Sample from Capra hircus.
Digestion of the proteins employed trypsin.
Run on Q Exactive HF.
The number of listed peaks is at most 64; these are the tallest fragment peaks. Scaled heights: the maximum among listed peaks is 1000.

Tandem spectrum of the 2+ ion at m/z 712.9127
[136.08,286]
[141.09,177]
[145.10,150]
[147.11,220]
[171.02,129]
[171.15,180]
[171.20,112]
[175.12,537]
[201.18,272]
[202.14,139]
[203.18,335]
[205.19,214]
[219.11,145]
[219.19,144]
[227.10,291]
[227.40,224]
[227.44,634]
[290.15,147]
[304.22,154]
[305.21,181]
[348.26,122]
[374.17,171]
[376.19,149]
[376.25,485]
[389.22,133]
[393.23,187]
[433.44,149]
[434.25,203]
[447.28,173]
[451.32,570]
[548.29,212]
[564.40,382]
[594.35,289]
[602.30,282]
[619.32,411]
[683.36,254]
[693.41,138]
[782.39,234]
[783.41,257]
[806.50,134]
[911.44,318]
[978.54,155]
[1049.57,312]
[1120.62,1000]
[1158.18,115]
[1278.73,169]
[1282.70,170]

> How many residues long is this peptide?
It has 10 residues.

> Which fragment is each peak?
175.12 (y1), 376.25 (b1), 619.32 (y5), 1049.57 (y9), 594.35 (b3), 602.30 (y5-NH3), 393.23 (y3), 447.28 (b2), 374.17 (internal PEF), 978.54 (y8), 376.19 (y3-NH3), 693.41 (b4), 806.50 (b5), 348.26 (a1)

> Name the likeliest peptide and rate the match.
[iTRAQ8plex]-AAFVLPEFAR
Posterior probability: 99%